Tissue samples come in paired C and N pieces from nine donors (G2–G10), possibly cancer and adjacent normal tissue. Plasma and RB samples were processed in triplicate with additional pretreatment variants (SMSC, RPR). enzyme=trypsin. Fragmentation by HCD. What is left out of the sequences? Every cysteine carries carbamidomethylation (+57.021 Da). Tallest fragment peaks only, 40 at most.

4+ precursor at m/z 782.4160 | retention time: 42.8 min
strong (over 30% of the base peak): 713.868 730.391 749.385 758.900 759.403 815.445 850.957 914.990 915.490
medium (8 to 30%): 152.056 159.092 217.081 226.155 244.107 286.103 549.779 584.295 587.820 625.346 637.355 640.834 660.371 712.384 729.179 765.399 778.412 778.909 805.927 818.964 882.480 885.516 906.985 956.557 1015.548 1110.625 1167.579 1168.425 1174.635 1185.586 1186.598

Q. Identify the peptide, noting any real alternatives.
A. LFNHLSAVSESIQALGWVAM[Oxidation]APKPGPYVK - 99%

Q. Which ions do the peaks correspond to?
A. 159.092 Imm-W | 217.081 internal-SE | 226.155 internal-PK | 244.107 internal-GW | 549.779 b10^2+ | 584.295 b11-H2O^2+ | 587.820 y11^2+ | 625.346 b5 | 637.355 y12^2+ | 640.834 b12-H2O^2+ | 660.371 y6 | 712.384 b6 | 713.868 b13^2+ | 730.391 y13^2+ | 749.385 b14^2+ | 758.900 y14^2+ | 759.403 y14^2+ M+1 | 765.399 b7-H2O | 805.927 b15^2+ | 815.445 y15^2+ | 818.964 y16-CH4SO^2+ | 850.957 y16^2+ | 882.480 b8 | 885.516 y8 | 914.990 y17^2+ | 915.490 y17^2+ M+1 | 956.557 y9 | 1110.625 y11-CH4SO | 1167.579 b11-H2O | 1174.635 y11 | 1185.586 b11 | 1186.598 b11 M+1

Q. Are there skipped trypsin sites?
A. No missed cleavages.

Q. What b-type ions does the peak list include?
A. b5, b6, b8, b10, b11, b13, b14 and b15.